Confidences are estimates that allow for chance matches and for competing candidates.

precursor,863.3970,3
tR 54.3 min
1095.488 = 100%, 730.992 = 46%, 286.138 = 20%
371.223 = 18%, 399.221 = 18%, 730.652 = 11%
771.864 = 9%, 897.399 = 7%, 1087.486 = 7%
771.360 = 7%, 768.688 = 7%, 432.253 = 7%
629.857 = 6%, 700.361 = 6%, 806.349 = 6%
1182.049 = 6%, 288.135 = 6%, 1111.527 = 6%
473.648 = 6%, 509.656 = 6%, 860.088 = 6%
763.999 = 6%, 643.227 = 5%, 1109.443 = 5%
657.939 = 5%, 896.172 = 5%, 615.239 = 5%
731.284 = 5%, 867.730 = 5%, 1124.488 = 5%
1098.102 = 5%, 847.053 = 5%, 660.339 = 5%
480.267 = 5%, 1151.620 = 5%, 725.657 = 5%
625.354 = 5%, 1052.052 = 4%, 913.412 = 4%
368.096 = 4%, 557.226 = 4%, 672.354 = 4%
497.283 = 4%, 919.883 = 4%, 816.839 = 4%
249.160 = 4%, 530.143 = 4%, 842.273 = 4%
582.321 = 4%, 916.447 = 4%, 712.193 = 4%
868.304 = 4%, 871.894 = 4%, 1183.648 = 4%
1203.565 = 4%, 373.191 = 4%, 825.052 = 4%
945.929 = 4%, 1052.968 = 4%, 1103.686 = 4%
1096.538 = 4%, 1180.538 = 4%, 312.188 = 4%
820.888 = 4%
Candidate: DLGLPGFFPSQEHEATWEDERK, 0.60
Interpreted peaks: b3 at 286.14; a4 at 371.22; b4 at 399.22; y3 at 432.25; b7 at 700.36; y21^3+ at 825.05; y18^2+ at 1095.49; y20^2+ at 1180.54

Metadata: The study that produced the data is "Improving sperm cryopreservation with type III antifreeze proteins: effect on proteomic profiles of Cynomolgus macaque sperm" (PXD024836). Cleaved with trypsin. Instrument = timsTOF Pro.